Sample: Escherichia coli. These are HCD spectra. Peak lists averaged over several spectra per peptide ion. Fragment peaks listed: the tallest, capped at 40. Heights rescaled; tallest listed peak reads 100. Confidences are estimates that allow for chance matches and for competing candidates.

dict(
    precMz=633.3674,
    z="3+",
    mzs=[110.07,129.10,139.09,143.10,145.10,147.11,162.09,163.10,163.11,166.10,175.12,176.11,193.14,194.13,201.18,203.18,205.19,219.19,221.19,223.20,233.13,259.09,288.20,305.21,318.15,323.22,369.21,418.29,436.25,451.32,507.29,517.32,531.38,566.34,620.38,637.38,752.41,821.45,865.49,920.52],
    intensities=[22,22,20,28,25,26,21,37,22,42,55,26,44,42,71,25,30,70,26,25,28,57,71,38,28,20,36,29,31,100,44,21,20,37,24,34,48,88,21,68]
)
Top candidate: [iTRAQ8plex]-MALGSGVIIDADK[iTRAQ8plex] (99%)
Matched intensity: 35%
Cleavages seen: 10 of 12
Protein's organism: Escherichia coli
Residues whose order the peaks leave open: G4-G6
Assignments:
mz,ion
451.32,y1
566.34,y2
637.38,y3
752.41,y4
865.49,y5
436.25,b1
507.29,b2
620.38,b3
821.45,b6
920.52,b7
305.21,cleaved tag